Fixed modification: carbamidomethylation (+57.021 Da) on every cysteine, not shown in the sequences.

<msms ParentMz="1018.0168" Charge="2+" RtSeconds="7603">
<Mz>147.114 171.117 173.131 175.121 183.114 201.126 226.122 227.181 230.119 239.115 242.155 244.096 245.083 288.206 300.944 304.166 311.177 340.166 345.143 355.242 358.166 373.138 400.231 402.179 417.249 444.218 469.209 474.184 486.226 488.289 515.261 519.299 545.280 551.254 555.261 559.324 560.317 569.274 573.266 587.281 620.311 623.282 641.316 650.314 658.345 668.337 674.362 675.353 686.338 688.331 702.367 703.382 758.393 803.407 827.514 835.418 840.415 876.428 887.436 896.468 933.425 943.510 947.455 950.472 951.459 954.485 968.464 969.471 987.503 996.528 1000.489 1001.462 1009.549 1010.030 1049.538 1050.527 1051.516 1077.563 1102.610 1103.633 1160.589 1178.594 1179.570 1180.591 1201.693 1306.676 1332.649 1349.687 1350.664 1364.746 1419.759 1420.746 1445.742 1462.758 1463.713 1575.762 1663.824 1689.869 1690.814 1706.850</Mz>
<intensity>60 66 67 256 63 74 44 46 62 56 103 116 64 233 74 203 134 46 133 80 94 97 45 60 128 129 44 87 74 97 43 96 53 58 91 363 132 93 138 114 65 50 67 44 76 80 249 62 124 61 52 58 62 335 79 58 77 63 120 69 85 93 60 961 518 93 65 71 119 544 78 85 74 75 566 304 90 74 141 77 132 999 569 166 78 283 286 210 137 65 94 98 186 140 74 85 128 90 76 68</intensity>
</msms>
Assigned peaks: y1 +R = 175.121 | y2 +I = 288.206 | y3 +E = 417.249 | y4 +A = 488.289 | y5 +A = 559.324 | y6 +D = 674.362 | y7 +E = 803.407 | y8 +F = 950.472 | y9 +V = 1049.538 | y10 +E = 1178.594 | y11 +K[+43.0058] = 1349.687 | y11^2+ = 675.353 | y12 +L = 1462.758 | y14 +DE = 1706.850 | y16^2+ +TQ = 968.464 | b2 +VT = 201.126 | b4 +QD = 444.218 | b5 +E = 573.266 | b6 +L = 686.338 | y3-NH3 = 400.231 | y8-NH3 = 933.425 | y10-H2O = 1160.589 | y11-NH3 = 1332.649 | y12-NH3 = 1445.742 | b2-H2O = 183.114 | b3-H2O = 311.177 | b6-H2O = 668.337 | b7-NH3 = 840.415 | b8-NH3 = 969.471 | a2 = 173.131 | a6 = 658.345 | int(TQD) = 345.143 | int(DEL) = 358.166 | int(QDE) = 373.138 | int(QDEL) = 486.226
Peptide: VTQDELK[+43.0058]EVFEDAAEIR (90%)
Modifications: carbamylation on K7
Calculated monoisotopic mass: 2033.9906 Da
Bond coverage: 16 of 16
Protein's organism: Homo sapiens
Precursor neutral mass: 2034.019 Da

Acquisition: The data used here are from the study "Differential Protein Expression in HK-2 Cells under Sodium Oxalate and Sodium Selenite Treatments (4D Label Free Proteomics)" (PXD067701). Source organism: Homo sapiens. The proteins underwent trypsin digestion. Tandem mass spectra were obtained on Q Exactive by means of HCD fragmentation.